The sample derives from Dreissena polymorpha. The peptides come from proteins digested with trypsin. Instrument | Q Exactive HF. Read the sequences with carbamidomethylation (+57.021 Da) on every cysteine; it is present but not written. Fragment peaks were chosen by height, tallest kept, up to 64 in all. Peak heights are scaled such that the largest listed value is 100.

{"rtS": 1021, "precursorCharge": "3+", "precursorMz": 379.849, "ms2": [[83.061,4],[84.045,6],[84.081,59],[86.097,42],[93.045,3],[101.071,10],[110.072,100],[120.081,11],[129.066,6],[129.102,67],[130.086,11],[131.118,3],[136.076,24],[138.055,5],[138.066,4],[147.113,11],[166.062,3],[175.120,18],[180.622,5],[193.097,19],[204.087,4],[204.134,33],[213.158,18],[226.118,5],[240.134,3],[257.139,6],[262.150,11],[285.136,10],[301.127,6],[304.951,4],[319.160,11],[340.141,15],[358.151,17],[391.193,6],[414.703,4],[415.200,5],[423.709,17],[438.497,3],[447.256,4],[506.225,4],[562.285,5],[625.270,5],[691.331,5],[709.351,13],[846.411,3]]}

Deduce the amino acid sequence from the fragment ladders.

Precursor m/z = 379.849, charge = 3+, neutral mass = 1136.525 Da.

Reading the y ions from the C-terminus, with water plus a proton (19.018) as the start:
y1 147.113: +128.095 = K
y2 204.134: +57.021 = G
y3 319.160: +115.026 = D
y4 447.256: +128.096 = K
y5 562.285: +115.029 = D
y6 709.351: +147.066 = F
y7 846.411: +137.060 = H
Mass difference, last y ion to MH+: 291.12 = a gap that fits Q + Y (order open)

From these steps alone: [291.12 Da]HFDKDGK.

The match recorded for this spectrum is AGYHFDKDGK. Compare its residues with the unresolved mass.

291.12 Da is AGY, whose residues add up to 291.122.
Peptide mass: 1136.525 Da (calculated).

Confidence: 0.99
Explained peaks: immonium K-NH3 84.081, a2 101.071, immonium H 110.072, immonium F 120.081, b2 129.066, y1-H2O 129.102, y1-NH3 130.086, immonium Y 136.076, y1 147.113, y2 204.134, internal HF-CO 257.139, internal HF 285.136, internal YH 301.127, y3 319.160, internal GYH 358.151, y7-H2O++ 414.703, y7-NH3++ 415.200, y7++ 423.709, y4 447.256, internal FDKD 506.225, y5 562.285, y6 709.351, y7 846.411